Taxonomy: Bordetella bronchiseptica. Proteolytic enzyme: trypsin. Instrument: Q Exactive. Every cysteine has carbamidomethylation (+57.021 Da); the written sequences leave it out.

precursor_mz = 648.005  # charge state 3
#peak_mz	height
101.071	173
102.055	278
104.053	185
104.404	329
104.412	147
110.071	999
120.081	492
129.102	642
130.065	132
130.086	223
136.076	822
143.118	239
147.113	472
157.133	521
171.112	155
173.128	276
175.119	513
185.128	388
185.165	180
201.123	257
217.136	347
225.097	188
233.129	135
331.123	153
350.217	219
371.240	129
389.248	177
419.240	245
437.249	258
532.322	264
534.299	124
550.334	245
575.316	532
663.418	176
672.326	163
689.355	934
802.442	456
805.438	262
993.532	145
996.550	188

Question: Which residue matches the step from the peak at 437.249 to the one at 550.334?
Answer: The peaks are 113.085 apart, matching leucine or isoleucine (L/I) with residue mass 113.084.

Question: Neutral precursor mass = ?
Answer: It comes to 1940.993 Da, via (m/z − 1.00728) × 3.

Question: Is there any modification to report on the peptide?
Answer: Yes, modified as follows: oxidation on M10.

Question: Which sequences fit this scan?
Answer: LVHSIITNDM(+15.99)LNGETIR, firm, 99%

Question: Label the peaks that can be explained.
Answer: 102.055 (E immonium), 104.053 (M immonium), 110.071 (H immonium), 173.128 (internal SI-CO), 175.119 (y1+), 185.165 (a2+), 201.123 (internal SI), 225.097 (internal HS), 331.123 (internal TND), 350.217 (b3+), 371.240 (y3-H2O+), 389.248 (y3+), 419.240 (b4-H2O+), 437.249 (b4+), 532.322 (b5-H2O+), 550.334 (b5+), 575.316 (y5+), 663.418 (b6+), 672.326 (y6-NH3+), 689.355 (y6+), 802.442 (y7+), 993.532 (b9+)

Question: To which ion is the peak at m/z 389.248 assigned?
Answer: The peak at m/z 389.248 comes from y3+, that is, the last 3 residues (TIR), charge 1+.